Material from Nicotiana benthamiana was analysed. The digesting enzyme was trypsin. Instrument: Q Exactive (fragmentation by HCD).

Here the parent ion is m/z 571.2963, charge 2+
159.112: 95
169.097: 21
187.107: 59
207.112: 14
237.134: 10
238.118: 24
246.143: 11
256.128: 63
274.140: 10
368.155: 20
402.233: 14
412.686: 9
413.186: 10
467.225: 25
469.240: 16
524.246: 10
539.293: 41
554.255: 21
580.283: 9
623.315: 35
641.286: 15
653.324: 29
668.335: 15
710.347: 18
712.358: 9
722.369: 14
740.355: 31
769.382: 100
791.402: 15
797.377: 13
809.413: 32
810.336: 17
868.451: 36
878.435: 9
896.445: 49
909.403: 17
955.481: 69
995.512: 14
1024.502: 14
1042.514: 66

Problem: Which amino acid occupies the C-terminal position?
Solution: Q = glutamine.

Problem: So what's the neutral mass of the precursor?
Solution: It is 1140.578 Da, since (m/z − 1.00728) × 2 gives that value.

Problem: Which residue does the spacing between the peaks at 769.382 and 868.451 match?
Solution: A gap of 99.069 fits valine (V), residue mass 99.068.

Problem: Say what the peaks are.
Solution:
y2 246.143
y4 402.233
y5 539.293
y6 668.335
y7 769.382
y8 868.451
y9 955.481
y10 1042.514
b2 187.107
b3 274.140
b7 740.355
b9 896.445
b10 995.512
y9-H2O 2+ 469.240
y10-H2O 1024.502
b2-H2O 169.097
b3-H2O 256.128
b9-H2O 878.435
a2 159.112
a7 712.358
internal HV 237.134
internal TEH 368.155
internal VTEH 467.225

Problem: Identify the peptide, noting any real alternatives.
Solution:
#1 VSSVTEHVGVQ (prob. 0.98)

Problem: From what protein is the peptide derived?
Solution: RNA-binding protein 39 (LOC104224912, A0A1U7W8I2, Nicotiana sylvestris), residues 389 to 399 (other genes whose proteins hold it: 2).

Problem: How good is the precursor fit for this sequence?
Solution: Theoretical m/z = 571.2960, thus error = +0.5 ppm.

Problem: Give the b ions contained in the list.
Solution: b2, b3, b7, b9 and b10.